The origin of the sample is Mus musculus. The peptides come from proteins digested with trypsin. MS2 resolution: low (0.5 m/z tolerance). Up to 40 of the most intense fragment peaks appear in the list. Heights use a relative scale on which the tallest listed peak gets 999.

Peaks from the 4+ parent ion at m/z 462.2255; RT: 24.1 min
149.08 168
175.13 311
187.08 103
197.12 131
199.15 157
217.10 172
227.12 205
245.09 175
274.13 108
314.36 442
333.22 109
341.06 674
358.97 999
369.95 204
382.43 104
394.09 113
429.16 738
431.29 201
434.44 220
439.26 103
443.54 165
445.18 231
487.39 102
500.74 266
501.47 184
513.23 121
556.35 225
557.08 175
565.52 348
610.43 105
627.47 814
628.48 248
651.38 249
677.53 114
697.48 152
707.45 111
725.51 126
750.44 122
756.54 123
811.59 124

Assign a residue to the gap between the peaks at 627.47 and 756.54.
A difference of 129.07 is observed; it matches glutamate (E), residue mass 129.04.

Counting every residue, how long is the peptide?
17 amino acid residues.

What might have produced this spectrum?
- GGSSGEELEDEEPVKKR - 0.99

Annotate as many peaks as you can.
y1 at 175.13 | y5(2+) at 314.36 | b8(2+) at 358.97 | y3 at 431.29 | y7(2+) at 443.54 | y8(2+) at 500.74 | y9(2+) at 565.52 | b12(2+) or y5-NH3 at 610.43 | y5 at 627.47 | y5 iso1 at 628.48 | y6 at 756.54

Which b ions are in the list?
b8.